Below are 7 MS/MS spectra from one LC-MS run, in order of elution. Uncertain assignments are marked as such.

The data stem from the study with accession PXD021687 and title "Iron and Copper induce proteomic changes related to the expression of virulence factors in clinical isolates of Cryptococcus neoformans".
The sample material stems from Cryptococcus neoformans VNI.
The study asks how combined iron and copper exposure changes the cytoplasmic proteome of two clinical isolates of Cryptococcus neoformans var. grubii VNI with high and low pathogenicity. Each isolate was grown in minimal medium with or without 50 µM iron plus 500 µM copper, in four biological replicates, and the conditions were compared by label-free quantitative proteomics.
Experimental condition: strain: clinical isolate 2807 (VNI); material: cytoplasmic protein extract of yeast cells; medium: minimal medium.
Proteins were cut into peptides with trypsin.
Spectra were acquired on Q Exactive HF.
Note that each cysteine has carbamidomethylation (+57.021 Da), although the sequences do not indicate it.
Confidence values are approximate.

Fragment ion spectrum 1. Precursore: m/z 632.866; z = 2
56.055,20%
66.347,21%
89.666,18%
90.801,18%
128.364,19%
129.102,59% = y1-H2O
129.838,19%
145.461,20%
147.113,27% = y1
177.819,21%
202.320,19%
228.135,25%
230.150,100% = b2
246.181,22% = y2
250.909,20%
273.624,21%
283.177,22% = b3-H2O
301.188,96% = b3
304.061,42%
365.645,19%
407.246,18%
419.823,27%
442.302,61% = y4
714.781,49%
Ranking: {"TKAPGGPVDPVVK": "90%"}
Modified residues: none

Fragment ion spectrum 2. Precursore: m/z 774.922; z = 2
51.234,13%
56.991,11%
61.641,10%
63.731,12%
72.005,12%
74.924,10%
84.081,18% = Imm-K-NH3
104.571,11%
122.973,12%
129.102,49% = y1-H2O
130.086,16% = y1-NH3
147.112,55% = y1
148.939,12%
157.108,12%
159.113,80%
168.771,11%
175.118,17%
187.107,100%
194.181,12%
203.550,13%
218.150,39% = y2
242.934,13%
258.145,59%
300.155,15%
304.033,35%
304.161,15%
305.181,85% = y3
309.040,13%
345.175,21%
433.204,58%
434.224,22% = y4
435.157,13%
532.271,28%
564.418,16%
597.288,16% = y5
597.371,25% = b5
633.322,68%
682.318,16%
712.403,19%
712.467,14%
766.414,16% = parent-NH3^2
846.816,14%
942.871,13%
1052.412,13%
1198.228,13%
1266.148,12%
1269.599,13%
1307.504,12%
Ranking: {"REVIVAQGVYESAK": "90%"}
Modified residues: none

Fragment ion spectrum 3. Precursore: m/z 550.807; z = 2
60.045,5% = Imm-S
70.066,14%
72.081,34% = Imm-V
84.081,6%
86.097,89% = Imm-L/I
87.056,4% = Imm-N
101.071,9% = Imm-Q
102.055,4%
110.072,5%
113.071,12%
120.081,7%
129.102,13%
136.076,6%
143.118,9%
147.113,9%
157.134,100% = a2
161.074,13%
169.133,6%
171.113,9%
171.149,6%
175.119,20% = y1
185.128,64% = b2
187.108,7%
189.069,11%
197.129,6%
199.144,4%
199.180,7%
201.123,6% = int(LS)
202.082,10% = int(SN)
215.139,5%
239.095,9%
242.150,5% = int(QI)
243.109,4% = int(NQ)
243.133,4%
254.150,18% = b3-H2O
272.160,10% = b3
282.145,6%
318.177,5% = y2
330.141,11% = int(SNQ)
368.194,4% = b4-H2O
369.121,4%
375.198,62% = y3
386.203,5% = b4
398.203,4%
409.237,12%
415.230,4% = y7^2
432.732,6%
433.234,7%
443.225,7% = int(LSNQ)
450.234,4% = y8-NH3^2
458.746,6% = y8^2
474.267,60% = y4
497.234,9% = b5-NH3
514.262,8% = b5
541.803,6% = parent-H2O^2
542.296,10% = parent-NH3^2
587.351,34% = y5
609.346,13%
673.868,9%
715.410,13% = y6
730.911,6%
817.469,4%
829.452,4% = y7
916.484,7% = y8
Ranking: {"ALSNQIVGE[+14.0157]R": "90%"}
Modified residues: methylation on E9

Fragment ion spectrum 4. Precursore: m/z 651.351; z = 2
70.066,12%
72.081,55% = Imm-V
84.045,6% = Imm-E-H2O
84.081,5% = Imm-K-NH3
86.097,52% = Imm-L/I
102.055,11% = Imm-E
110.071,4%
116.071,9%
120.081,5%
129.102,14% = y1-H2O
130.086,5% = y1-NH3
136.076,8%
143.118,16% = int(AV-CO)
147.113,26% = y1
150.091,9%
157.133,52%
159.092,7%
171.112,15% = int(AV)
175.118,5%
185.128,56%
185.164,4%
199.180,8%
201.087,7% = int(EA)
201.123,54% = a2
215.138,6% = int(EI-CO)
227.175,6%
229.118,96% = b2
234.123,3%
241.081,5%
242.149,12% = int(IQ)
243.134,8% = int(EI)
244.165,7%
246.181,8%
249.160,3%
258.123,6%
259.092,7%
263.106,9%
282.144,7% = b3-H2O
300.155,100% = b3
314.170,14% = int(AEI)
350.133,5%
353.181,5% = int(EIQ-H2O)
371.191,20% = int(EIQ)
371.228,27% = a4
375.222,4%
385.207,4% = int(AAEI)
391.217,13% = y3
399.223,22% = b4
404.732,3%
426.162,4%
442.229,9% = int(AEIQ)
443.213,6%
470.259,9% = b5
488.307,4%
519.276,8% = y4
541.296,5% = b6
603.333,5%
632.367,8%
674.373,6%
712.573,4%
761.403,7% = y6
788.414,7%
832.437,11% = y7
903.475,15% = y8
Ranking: {"VEAVAAEIQTE[+14.0157]K": "90%"}
Modified residues: methylation on E11

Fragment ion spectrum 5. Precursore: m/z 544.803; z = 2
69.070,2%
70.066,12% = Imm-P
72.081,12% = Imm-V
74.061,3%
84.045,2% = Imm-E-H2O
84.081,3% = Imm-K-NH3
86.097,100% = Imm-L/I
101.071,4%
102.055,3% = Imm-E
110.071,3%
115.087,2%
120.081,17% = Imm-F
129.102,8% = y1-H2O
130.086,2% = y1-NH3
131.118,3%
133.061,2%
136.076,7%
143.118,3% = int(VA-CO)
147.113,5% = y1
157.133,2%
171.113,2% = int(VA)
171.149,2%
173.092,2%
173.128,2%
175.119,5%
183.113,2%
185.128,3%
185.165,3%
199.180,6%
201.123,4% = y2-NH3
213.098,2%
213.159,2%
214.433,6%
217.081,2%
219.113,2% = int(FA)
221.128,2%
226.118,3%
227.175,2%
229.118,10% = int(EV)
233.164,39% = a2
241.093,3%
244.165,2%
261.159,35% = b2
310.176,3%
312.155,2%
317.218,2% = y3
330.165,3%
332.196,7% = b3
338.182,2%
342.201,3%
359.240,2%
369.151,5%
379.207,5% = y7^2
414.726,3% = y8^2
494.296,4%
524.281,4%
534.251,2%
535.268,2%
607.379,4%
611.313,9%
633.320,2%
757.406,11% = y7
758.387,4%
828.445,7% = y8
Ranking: {"IFAPN[+0.9840]EVVAK": "25%"}

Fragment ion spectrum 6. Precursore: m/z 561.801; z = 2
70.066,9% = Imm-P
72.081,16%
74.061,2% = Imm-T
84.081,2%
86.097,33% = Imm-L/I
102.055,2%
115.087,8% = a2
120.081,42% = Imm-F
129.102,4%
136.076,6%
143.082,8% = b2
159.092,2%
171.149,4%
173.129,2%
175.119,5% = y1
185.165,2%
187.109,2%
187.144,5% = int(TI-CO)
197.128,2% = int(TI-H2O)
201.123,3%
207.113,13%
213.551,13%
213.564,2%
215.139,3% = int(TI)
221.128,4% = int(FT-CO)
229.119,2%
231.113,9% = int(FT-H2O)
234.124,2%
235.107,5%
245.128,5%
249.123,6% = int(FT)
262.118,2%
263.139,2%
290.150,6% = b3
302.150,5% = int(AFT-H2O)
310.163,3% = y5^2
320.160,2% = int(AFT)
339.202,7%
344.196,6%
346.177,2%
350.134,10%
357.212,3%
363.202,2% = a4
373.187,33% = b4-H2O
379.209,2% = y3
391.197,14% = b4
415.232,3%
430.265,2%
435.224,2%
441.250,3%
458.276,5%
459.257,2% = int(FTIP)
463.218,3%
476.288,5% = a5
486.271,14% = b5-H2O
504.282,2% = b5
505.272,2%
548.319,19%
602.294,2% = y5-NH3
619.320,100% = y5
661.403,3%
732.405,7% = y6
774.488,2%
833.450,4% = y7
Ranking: {"AAFTIPE[+14.0157]FGR": "90%"}
Modified residues: methylation on E7

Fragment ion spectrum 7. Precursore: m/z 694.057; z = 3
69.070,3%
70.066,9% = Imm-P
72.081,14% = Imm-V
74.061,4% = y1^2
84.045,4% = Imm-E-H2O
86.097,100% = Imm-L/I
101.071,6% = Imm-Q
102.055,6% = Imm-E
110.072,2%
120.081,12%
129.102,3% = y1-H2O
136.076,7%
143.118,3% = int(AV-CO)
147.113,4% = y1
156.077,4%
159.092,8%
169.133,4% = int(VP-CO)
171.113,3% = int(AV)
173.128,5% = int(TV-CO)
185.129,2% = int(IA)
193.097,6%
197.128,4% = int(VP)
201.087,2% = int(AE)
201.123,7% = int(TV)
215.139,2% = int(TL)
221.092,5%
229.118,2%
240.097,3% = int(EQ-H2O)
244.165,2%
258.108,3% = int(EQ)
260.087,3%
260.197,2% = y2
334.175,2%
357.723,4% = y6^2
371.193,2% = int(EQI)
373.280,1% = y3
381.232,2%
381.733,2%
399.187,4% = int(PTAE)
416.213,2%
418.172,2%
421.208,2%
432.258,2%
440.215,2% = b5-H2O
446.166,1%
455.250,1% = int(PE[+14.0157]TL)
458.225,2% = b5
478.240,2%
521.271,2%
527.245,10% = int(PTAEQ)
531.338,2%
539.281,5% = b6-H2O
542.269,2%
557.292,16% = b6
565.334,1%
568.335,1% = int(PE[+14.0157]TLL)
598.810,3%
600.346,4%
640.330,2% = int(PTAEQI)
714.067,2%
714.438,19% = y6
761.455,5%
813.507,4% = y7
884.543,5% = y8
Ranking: {"APSTTVPTAEQIAVPE[+14.0157]TLLK": "40%"}